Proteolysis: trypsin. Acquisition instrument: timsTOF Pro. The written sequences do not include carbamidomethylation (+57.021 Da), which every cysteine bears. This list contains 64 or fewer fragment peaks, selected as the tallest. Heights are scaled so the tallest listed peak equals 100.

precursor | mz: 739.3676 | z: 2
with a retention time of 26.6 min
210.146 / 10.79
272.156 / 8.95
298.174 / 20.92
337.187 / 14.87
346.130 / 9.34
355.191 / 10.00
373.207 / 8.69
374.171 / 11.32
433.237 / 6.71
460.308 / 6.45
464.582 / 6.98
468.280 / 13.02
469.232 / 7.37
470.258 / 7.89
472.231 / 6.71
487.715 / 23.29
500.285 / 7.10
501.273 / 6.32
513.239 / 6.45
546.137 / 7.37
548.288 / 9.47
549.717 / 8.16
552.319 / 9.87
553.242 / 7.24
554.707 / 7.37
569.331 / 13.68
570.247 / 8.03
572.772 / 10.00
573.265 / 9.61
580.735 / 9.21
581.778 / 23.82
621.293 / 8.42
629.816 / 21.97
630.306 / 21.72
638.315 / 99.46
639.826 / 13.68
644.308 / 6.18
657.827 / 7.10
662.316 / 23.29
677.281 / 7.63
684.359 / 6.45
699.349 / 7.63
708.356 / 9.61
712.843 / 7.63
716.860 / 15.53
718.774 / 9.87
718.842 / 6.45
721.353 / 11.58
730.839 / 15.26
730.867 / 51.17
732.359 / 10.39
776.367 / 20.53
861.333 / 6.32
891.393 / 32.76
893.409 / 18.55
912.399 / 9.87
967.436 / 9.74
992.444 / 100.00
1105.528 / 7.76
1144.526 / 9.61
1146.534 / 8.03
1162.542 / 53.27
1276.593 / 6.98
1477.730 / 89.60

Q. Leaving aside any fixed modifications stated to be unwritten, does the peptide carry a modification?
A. No modification to report.

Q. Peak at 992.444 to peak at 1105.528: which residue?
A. The observed gap, 113.084, agrees with the residue mass of leucine or isoleucine (L/I), 113.084.

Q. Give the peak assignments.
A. y9 at 992.444; y12²⁺ at 638.315; prec at 1477.730; y11 at 1162.542; y8 at 891.393; y11²⁺ at 581.778; y9-H2O²⁺ at 487.715; y6 at 662.316; y12-NH3²⁺ at 629.816; b3-H2O at 298.174; y7 at 776.367; prec-NH3²⁺ at 730.839; b6-H2O at 569.331; b5-H2O at 468.280; b4-H2O at 355.191; y11-H2O²⁺ at 572.772; y11-NH3²⁺ at 573.265; y11-H2O at 1144.526; y5 at 548.288; b4 at 373.207; y10 at 1105.528; b7-H2O at 684.359; y6-H2O at 644.308

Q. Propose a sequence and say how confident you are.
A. TTLGLTDNNSQTGR, 0.99

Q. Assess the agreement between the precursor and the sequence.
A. Using the theoretical m/z of 739.3657, one obtains an error of +2.6 ppm.

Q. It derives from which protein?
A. TonB-linked outer membrane protein, SusC/RagA family (SAMN05444388_11270, A0A1M5TWI7), residues 442 to 455.

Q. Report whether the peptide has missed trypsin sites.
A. None.